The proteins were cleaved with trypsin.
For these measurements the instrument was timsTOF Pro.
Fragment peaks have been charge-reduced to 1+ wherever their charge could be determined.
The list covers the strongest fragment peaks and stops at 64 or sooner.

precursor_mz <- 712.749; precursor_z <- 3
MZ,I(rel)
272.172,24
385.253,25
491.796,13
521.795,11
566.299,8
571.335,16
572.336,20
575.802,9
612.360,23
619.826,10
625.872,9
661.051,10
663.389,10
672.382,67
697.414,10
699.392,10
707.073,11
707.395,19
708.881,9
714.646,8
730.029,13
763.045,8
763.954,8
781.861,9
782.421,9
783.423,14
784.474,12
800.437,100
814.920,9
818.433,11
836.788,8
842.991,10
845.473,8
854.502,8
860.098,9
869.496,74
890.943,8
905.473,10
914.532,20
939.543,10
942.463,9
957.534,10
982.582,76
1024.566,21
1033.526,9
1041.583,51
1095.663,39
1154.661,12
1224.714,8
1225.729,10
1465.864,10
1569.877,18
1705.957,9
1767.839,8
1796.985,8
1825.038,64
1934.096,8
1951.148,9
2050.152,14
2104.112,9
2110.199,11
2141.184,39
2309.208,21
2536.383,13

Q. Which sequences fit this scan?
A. GRLWVSLGLLQIQTWLPR
ID confidence: secure

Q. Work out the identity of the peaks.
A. 272.172: y2+ | 385.253: y3+ | 571.335: y4+ | 672.382: y5+ | 800.437: y6+ | 1041.583: y8+ | 1154.661: y9+ | 612.360: b5+ | 699.392: b6+ | 869.496: b8+ | 982.582: b9+ | 491.796: b9++ | 1095.663: b10+ | 782.421: y6-H2O+ | 783.423: y6-NH3+ | 1024.566: y8-NH3+ | 625.872: y10-NH3++ | 707.073: precursor-NH3+++

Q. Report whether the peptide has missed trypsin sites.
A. Uncut after R2; total 1.

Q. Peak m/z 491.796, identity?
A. The identity of the m/z 491.796 peak is b9++: the first 9 residues (GRLWVSLGL), charge 2+.

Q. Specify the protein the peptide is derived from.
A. Midasin (Mdn1, A2ANY6), residues 3213 to 3230.